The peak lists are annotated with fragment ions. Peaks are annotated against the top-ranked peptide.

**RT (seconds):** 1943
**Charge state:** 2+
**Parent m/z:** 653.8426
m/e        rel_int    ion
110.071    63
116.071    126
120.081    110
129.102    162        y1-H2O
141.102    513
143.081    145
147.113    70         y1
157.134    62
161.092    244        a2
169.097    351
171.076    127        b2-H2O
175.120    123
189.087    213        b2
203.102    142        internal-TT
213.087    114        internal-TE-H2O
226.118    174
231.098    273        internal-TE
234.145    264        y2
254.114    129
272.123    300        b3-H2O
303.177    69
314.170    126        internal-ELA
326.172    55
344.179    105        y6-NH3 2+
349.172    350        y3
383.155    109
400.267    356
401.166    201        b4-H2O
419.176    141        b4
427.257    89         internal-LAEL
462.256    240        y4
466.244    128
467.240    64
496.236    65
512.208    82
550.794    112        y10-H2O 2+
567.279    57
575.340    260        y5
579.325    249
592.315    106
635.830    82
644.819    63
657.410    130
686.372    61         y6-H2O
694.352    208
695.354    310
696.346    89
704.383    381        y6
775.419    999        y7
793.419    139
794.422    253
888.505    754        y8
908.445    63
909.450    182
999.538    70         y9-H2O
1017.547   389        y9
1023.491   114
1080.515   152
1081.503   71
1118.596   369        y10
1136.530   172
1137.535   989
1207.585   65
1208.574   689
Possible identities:
#1 STTELAELIDSK (confidence 99%)
Formula: C55H95N13O23; Bond coverage: 10 of 11; Taxon: Akkermansia muciniphila; Measured neutral mass: 1305.671 Da; Residues the ladder does not order: S1-T2

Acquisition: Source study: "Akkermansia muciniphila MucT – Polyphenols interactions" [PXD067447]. Sample species: Akkermansia muciniphila ATCC BAA-835. Proteins were cut into peptides with trypsin. Precursors were fragmented using HCD; instrument: Orbitrap Exploris 480.